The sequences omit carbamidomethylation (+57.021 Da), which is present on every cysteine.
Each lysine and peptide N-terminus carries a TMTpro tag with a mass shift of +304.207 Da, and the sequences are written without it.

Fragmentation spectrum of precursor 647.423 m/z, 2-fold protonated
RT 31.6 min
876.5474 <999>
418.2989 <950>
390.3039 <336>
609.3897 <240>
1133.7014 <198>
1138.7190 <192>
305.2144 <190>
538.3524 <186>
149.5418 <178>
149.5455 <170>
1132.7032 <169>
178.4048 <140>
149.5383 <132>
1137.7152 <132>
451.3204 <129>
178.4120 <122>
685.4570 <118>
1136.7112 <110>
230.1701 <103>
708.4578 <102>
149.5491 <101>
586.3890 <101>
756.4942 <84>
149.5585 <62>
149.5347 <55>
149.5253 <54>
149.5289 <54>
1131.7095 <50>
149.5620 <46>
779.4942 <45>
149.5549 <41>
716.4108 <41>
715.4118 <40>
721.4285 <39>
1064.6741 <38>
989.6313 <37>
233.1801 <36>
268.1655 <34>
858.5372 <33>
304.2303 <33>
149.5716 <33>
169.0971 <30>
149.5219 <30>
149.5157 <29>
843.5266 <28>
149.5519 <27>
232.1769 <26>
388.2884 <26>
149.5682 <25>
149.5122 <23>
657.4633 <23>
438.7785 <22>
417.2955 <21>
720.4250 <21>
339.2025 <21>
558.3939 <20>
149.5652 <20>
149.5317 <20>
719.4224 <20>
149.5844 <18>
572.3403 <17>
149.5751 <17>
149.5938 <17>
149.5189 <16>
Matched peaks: y1+ +K = 451.3204; y2+ +S = 538.3524; y3+ +A = 609.3897; y4+ +V = 708.4578; y5+ +A = 779.4942; y6+ +P = 876.5474; y6++ = 438.7785; b1+ +L = 418.2989; b3+ +PA = 586.3890; b4+ +V = 685.4570; b5+ +A = 756.4942; b6+ +S = 843.5266; y6-H2O+ = 858.5372; a1+ = 390.3039; a3+ = 558.3939; a4+ = 657.4633; internal-PA = 169.0971; internal-PAV = 268.1655; internal-PAVA = 339.2025; cleaved tag = 305.2144
Interpretation: LPAVASK (99%)
Mods: only the fixed ones; Formula: C47[13C]14H106N10[15N]4O15; Calculated mass: 1292.8313 Da; Intensity explained: 57%; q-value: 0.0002; Source protein: Phosphoribosylformylglycinamidine synthase (PFAS, O15067); Position in protein: 671-677; Protein's organism: Homo sapiens; Observed mass: 1292.831 Da

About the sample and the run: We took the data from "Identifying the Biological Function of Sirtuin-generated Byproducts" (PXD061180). The sample was prepared from Homo sapiens. Sample conditions: strain: HCT116; material: cell lysate; extract: soluble fraction after 48-58 °C heat gradient; multiplexed treatments: water control, O-acetyl-ADP-ribose, ADP-ribose, nicotinamide, NAD, AMP (1 mM each). The proteins were cleaved with trypsin. Run on Orbitrap Fusion Lumos, fragmented with HCD.